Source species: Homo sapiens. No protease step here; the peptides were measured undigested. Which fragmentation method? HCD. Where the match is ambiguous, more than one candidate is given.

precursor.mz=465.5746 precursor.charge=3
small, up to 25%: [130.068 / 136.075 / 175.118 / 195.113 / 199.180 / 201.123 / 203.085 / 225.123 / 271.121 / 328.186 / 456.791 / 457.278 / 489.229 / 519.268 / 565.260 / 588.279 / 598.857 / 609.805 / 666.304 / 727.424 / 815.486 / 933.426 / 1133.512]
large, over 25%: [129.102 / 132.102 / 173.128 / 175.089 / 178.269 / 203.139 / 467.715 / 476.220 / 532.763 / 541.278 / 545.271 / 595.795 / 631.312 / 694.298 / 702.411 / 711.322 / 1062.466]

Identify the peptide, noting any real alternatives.
- MRYNEKELQAL | 99%

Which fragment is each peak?
m/z 132.102: y1
m/z 136.075: immonium Y
m/z 203.139: y2
m/z 271.121: b2-NH3
m/z 467.715: b7-NH3++
m/z 476.220: b7++
m/z 532.763: b8++
m/z 565.260: b4
m/z 588.279: b9-NH3++
m/z 666.304: a5
m/z 694.298: b5
m/z 933.426: b7-H2O

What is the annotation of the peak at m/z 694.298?
The ion observed at m/z 694.298 is b5. It represents the first 5 residues (MRYNE), charge 1+.

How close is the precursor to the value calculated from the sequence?
A theoretical m/z of 465.5747 puts the error at -0.3 ppm.

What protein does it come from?
Pleckstrin homology domain-containing family J member 1 (PLEKHJ1, Q9NW61), residues 1 to 11.

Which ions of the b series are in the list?
b4, b5, b7 and b8.